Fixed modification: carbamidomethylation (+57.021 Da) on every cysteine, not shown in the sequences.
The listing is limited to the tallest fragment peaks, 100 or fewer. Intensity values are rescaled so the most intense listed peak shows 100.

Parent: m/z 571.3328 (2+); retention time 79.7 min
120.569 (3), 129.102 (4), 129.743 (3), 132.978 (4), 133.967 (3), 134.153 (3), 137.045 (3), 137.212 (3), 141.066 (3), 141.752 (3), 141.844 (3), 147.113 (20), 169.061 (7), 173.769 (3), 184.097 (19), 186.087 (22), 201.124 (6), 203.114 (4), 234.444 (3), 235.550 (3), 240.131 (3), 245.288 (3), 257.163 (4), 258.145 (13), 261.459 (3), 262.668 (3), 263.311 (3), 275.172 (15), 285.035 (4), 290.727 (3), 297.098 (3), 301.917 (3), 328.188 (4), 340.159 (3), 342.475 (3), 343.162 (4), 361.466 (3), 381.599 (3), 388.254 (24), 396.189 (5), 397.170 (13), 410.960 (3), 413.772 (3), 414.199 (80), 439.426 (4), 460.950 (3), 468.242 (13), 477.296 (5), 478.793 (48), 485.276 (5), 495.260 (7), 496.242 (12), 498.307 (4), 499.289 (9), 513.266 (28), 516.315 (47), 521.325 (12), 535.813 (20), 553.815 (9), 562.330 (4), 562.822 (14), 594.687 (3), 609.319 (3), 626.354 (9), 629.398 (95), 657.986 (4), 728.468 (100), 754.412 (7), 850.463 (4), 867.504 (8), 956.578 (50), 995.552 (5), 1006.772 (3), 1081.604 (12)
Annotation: y1 +K (147.113), y2 +Q (275.172), y3 +L (388.254), y4 +Q (516.315), y5 +I (629.398), y6 +V (728.468), y7 +K[Succinyl] (956.578), y7^2 (478.793), y8^2 +N (535.813), b2 +AN (186.087), b3 +K[Succinyl] (414.199), b4 +V (513.266), b5 +I (626.354), b6 +Q (754.412), b8 +LQ (995.552), y1-18 (129.102), y2-18 (257.163), y2-17 (258.145), y4-18 (498.307), y4-17 (499.289), b2-17 (169.061), b3-18 (396.189), b3-17 (397.170), b4-18 (495.260), b4-17 (496.242), b5-17 (609.319), b7-17 (850.463), precursor-18^2 (562.330), precursor-17^2 (562.822), int(K[Succinyl]V) (328.188), int(NK[Succinyl]) (343.162)
Possible identities:
  ANK[Succinyl]VIQLQK	99%
Modifications: succinylation on K3
Chemical formula: C50H88N14O16
Precursor mass error: +0.7 ppm
Cleavages seen: 8 of 8
Protein: Cytochrome c oxidase subunit 7, mitochondrial (COX7, P10174)
Residues: 2-10
Taxon: Saccharomyces cerevisiae
Measured neutral mass: 1140.651 Da
Stretches of unproven order: none

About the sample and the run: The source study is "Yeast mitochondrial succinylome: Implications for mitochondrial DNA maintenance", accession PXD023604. The origin of the sample is Saccharomyces cerevisiae. The study maps lysine succinylation of proteins in purified mitochondria of Saccharomyces cerevisiae. Mitoplasts from wild type and an LSC1 deletion strain (succinyl-CoA ligase subunit) were analysed in biological triplicates, with anti-succinyllysine enrichment and a protein background aliquot. Mitoplast proteins acetone-precipitated, reduced, alkylated, trypsin-digested, oxidised with H2O2, C18 SPE; 5% kept for protein background, 95% enriched with anti-succinyllysine antibody resin; LC-MS/MS on LTQ Orbitrap Elite. Conditions of this sample: material: mitochondria (mitoplasts); genotype: wild type; extract: anti-succinyllysine enrichment. Proteolysis: trypsin. Instrument: LTQ Orbitrap Elite (fragmentation by HCD).